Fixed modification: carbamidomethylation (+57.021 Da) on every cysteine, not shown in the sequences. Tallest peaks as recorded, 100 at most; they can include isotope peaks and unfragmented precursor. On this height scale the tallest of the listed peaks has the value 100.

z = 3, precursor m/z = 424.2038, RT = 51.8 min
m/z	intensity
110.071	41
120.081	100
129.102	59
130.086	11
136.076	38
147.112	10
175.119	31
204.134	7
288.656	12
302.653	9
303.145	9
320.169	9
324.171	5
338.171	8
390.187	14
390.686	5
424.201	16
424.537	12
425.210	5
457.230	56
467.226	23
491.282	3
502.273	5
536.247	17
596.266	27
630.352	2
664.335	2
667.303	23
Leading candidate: YRHFAEYER
Posterior probability: 0.99
Modifications: none; Chemical formula: C58H79N17O16; Backbone bonds with an ion: 6 of 8; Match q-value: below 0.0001; Protein: Lipopolysaccharide glucosyltransferase I (waaG, Q88QZ1); Protein positions: 121-129; Neutral mass: 1269.590 Da; Order not shown by the fragments: Y1-R2, Y7-E8
Fragment matches: 110.07 is imm H, 120.08 is imm F, 136.08 is imm Y, 175.12 is y1, 302.65 is b4^2, 303.15 is b2-NH3, 320.17 is b2, 338.17 is b5^2, 424.20 is precursor^3, 424.54 is precursor^3 13C, 457.23 is b3, 467.23 is y3, 596.27 is y4, 667.30 is y5

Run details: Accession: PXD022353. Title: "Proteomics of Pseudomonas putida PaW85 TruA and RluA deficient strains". The sample material stems from Pseudomonas putida KT2440. Recorded for this sample: strain: PaW85 (KT2440 isogenic); material: whole cells; genotype: wild type; medium: M9 glucose + casamino acids; time: mid-log phase. Cleavage enzyme: trypsin. Acquisition was done on LTQ Orbitrap XL.